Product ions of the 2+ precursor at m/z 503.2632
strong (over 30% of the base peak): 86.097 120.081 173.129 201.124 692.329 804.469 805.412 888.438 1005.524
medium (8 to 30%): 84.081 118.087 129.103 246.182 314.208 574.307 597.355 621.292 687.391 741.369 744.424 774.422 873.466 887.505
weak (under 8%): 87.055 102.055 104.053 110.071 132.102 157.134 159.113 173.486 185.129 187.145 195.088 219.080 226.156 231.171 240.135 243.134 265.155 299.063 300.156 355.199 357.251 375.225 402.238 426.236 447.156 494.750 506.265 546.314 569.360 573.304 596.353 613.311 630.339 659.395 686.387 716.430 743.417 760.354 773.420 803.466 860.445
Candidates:
1. TLGHGFQFV - fairly high
Mods: none
Explained intensity: 31%
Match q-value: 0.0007
Protein match: Zinc finger protein 281 (ZNF281, Q9Y2X9)
Species: Homo sapiens
Neutral mass: 1004.512 Da
Stretches of unproven order: T1-F6
Matched peaks: immonium L/I = 86.10, immonium H = 110.07, y1+ = 118.09, immonium F = 120.08, a2+ = 187.15, y2+ = 265.16, p-NH3++ = 494.75, b6+ = 613.31, b7+ = 741.37, a8+ = 860.45, b8+ = 888.44, p+ = 1005.52
Probable second peptide in the scan: SLIADMEKV [z=2] - b2+ = 201.12, y2+ = 246.18, b3+ = 314.21, y3+ = 375.23, y4+ = 506.27, y5+ = 621.29, y6+ = 692.33, b7+ = 760.35, y7+ = 805.41

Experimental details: The sample originates from Homo sapiens. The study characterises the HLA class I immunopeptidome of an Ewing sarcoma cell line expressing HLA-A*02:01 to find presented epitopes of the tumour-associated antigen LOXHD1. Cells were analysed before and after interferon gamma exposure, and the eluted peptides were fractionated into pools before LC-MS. Conditions of this sample: run type: fraction series; strain: SK-N-MC expressing HLA-A*02:01; material: cells; health: Ewing sarcoma; treatment: untreated; extract: HLA class I peptides (bb7.2 immunoprecipitation); fraction: 6. The peptides went into the measurement without being digested by a protease. The mass spectrometer used for acquisition was Orbitrap Fusion.